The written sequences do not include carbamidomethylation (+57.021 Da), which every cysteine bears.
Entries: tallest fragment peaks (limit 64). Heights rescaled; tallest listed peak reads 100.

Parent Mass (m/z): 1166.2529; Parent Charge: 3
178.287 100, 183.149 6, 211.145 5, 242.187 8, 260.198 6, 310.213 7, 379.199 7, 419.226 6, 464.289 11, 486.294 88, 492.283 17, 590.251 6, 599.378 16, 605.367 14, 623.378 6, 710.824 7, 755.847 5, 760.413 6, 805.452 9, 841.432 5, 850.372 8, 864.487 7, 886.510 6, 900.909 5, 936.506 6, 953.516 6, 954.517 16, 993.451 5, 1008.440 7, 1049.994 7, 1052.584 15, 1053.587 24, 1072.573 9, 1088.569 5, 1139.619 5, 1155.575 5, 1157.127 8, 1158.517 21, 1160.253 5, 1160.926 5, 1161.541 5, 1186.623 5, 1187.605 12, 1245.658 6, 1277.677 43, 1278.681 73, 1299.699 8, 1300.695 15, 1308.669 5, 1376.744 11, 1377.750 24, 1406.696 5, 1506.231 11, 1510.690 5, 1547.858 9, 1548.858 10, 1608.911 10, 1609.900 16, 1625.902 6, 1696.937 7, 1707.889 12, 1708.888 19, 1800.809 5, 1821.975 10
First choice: ITDEMLM[Oxidation]SASETLAQYSPLVLN[Deamidated]GEGMVLPELK
Confidence: 0.85
PTMs: oxidation on M7 and deamidation on N22; Matched intensity: 27%; Cleavages seen: 12 of 31; Protein's organism: Escherichia coli; Residues whose order the peaks leave open: I1-M5, L6-M7, S8-A9, S10-Y16, P18-V20, G23-E24, G25-V27, P29-E30, L31-K32
Ion assignments:
* 260.198 = y2
* 486.294 = y4
* 599.378 = y5
* 886.510 = y8
* 1072.573 = y10
* 1187.605 = y11
* 1300.695 = y12
* 1609.900 = y15
* 805.452 = y15²⁺
* 1696.937 = y16
* 590.251 = b5
* 850.372 = b7
* 1008.440 = b9
* 1800.809 = b16
* 242.187 = y2-H2O
* 1160.253 = precursor-H2O³⁺
* 310.213 = PLV internal

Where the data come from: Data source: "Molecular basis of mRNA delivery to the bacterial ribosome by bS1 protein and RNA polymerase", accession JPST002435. The material is from Escherichia coli. The sample: fraction: peptide SEC fraction 5. For digestion, trypsin was used. Acquisition: HCD on Orbitrap Fusion Lumos.